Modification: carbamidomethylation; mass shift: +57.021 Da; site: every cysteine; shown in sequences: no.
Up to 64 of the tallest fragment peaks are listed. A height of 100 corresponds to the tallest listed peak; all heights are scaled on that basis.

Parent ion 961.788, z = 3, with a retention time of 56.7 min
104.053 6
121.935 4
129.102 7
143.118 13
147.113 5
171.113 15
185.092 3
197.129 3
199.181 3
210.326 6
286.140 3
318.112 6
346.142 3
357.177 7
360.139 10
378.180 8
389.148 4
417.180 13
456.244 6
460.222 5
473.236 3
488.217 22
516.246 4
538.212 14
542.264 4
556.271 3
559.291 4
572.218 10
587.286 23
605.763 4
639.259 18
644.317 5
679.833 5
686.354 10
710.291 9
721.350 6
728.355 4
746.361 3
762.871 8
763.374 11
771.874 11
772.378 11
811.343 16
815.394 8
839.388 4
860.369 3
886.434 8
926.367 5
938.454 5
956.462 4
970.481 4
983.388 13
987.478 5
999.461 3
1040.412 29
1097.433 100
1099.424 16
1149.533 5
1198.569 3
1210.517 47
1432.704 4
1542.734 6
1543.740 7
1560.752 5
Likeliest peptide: AVMDAVVEATKN[Deamidated]GATTIIGGGDTATCCAK - 0.70
Fragment matches:
147.113	y1
378.180	y3
538.212	y4
639.259	y5
710.291	y6
811.343	y7
926.367	y8
983.388	y9
1040.412	y10
1097.433	y11
1210.517	y12
605.763	y12++
999.461	y20++
1198.569	y24++
171.113	b2
417.180	b4
488.217	b5
587.286	b6
686.354	b7
815.394	b8
886.434	b9
987.478	b10
644.317	b13++
679.833	b14++
1560.752	b16
129.102	y1-H2O
721.350	b15-H2O++
1542.734	b16-H2O
1543.740	b16-NH3
771.874	b16-H2O++
970.481	b21-H2O++
143.118	a2
460.222	a5
559.291	a6
286.140	DAV internal
318.112	MDA internal
346.142	VMD internal
104.053	imm(M)
772.378	b16-H2O++ isotope

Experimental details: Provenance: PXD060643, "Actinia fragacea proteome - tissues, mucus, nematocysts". Sampled organism(s): Actinia fragacea. Conditions of this sample: extract: SDT buffer protein extract, trypsin digest. The proteins were cleaved with trypsin. Instrument = Q Exactive HF; fragmentation = HCD.